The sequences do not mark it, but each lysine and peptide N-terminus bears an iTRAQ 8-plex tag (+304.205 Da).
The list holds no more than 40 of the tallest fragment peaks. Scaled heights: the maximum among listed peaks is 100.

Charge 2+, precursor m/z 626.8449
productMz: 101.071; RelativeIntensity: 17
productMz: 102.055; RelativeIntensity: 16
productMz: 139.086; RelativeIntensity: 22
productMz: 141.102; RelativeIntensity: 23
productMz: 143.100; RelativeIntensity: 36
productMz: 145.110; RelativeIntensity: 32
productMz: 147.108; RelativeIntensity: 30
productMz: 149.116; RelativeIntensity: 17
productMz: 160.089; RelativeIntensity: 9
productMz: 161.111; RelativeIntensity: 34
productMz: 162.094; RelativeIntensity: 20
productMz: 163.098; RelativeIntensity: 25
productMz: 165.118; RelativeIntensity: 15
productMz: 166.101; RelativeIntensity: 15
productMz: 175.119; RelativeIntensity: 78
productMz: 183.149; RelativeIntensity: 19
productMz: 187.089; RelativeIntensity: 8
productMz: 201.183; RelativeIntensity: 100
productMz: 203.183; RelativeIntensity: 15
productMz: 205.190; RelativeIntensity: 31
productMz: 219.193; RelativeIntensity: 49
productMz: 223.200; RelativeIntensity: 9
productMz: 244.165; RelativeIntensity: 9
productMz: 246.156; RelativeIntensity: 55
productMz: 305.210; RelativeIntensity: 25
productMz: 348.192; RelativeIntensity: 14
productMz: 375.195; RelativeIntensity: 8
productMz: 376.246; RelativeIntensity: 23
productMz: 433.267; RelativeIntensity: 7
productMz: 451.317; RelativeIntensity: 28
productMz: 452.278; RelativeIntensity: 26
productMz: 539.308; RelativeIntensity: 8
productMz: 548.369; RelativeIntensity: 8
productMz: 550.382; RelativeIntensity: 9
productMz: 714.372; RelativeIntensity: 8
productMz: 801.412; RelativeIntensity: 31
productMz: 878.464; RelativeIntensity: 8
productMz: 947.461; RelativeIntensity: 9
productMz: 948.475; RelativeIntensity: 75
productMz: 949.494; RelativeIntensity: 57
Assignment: FSPIEEAR [99%]
Modified residues: only the fixed ones | Calculated mass: 1251.6766 Da | Precursor mass error: -1.1 ppm | Matched intensity: 25% | Bond coverage: 5 of 7 | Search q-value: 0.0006 | Neutral mass: 1251.675 Da
Peak labels: {"102.055": "imm(E)", "175.119": "y_1", "246.156": "y_2", "305.210": "whole tag", "375.195": "y_3", "452.278": "b_1", "539.308": "b_2", "714.372": "y_6", "801.412": "y_7"}

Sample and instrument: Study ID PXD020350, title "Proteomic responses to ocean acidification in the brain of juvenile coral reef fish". organism=Acanthochromis polyacanthus. Conditions of this sample: material: whole brain; time: juvenile, 5 weeks old; extract: protein, tryptic peptides, SCX fractionated; mixed channels: control and elevated CO2 (short-term, long-term, inter-generational) for sensitive and tolerant parental phenotypes. Proteolytic enzyme: trypsin. The experiment used Q Exactive HF as its mass spectrometer.